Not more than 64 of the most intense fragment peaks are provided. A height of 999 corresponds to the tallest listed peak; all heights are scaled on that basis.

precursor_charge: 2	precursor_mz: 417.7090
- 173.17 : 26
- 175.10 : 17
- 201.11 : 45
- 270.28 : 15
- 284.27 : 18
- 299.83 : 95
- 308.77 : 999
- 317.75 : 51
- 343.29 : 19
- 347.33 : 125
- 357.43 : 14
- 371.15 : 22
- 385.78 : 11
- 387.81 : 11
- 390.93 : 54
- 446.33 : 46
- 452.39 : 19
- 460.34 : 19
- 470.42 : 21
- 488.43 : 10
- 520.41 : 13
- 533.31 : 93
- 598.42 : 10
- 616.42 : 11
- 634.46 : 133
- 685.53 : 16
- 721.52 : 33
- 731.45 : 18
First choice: LSTSVGDR 99%
Formula: C33H59N11O14 | Precursor mass error: -25.0 ppm | Explained intensity: 81% | Backbone bonds with an ion: 5 of 7 | Precursor neutral mass: 833.403 Da
Annotation:
y3+ +GDR 347.33
y4+ +V 446.33
y5+ +S 533.31
y6+ +T 634.46
y6++ 317.75
y7+ +S 721.52
b2+ +LS 201.11
y6-H2O++ 308.77
b4-H2O+ 371.15
b5-H2O+ 470.42
a2+ 173.17

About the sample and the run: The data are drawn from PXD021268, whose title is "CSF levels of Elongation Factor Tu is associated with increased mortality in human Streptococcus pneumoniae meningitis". In terms of species, the sample is from Homo sapiens. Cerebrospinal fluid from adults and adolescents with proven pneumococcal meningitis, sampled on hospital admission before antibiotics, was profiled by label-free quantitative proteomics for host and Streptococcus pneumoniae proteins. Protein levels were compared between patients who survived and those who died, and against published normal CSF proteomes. The sample: material: cerebrospinal fluid; clinical group: pneumococcal meningitis; time: hospital admission, before antibiotics. Proteins were subjected to digestion with trypsin. Fragment spectra were generated by CID and measured on LTQ Orbitrap. Fragments were measured at unit resolution, so match them within 0.5 m/z.